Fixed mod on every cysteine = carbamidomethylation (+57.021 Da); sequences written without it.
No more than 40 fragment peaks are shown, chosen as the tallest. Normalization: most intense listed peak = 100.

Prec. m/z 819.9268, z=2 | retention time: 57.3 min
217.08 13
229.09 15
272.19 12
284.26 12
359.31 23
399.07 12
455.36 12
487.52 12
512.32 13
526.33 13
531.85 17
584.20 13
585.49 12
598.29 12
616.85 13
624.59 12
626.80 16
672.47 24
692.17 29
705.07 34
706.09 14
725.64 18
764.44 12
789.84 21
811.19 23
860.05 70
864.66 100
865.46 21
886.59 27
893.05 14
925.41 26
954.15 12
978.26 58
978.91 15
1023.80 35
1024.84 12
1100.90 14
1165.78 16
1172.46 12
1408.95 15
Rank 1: VMGGEAAHGMLILSPR - 99%
PTMs: none; Calculated mass: 1637.8382 Da; Error: +0.5 ppm; Backbone bonds with an ion: 7 of 15; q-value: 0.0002; Order not fixed by the main ion series: V1-M2, G3-E5, G9-L11, P15-R16
Interpreted peaks:
217.08 13 unknown
229.09 15 unknown
272.19 12 y2
284.26 12 unknown
359.31 23 y3
399.07 12 unknown
455.36 12 y4-NH3
487.52 12 unknown
512.32 13 y9++
526.33 13 unknown
531.85 17 unknown
584.20 13 unknown
585.49 12 y5
598.29 12 b7-H2O
616.85 13 unknown
624.59 12 unknown
626.80 16 unknown
672.47 24 unknown
692.17 29 unknown
705.07 34 y14++
706.09 14 unknown
725.64 18 unknown
764.44 12 unknown
789.84 21 unknown
811.19 23 p-H2O++
860.05 70 unknown
864.66 100 unknown
865.46 21 unknown
886.59 27 y8
893.05 14 unknown
925.41 26 unknown
954.15 12 unknown
978.26 58 unknown
978.91 15 unknown
1023.80 35 y9
1024.84 12 y9 M+1
1100.90 14 unknown
1165.78 16 y11
1172.46 12 unknown
1408.95 15 y14

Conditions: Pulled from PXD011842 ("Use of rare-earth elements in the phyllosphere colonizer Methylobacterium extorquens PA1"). The sample was taken from Methylorubrum extorquens PA1. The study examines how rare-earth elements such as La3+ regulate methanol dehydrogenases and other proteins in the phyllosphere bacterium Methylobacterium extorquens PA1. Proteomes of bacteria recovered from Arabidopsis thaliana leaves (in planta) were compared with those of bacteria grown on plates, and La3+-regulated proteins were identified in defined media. Sample details: strain: PA1; material: bacterial cells. Enzyme: trypsin. Spectra were acquired by HCD fragmentation; the instrument was Orbitrap Fusion. Fragment m/z values are accurate only to about 0.5.